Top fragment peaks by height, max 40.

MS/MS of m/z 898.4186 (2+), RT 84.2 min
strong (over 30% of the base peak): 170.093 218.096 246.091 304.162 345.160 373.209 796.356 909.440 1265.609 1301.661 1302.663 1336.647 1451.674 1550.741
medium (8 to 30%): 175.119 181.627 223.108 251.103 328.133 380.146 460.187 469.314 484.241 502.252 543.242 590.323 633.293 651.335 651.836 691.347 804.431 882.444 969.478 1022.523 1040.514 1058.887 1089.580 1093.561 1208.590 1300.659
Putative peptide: NMVDAGDALIYMEPEK (very strong, 99%)
Modified residues: none; Elemental formula: C77H122N18O27S2; Precursor mass error: +3.2 ppm; Explained intensity: 63%; Bonds covered: 12 of 15; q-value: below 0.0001; Neutral mass: 1794.823 Da
Matched peaks: 1451.674 y(13), 246.091 b(2), 218.096 a(2), 373.209 y(3), 345.160 b(3), 796.356 y(6), 1265.609 y(11), 1550.741 y(14), 1336.647 y(12), 909.440 y(7), 1093.561 y(9), 1022.523 y(8), 633.293 y(5), 502.252 y(4), 1208.590 y(10), 484.241 y(4)-18, 460.187 b(4), 328.133 b(3)-17

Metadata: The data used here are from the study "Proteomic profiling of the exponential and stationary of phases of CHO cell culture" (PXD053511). The sample is from Cricetulus griseus. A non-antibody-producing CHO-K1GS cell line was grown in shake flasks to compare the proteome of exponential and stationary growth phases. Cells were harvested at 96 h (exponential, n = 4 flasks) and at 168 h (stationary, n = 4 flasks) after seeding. Sample conditions: strain: CHO-K1GS (non-antibody producing); material: cell pellet; medium: CD FortiCHO with 4 mM L-glutamine; treatment: cycloheximide before harvest; dose: 100 µg/ml for 5 min; time: 96 h (exponential phase). Enzyme used for proteolysis: trypsin. The peptide ions were fragmented by HCD; the mass spectrometer was Orbitrap Eclipse.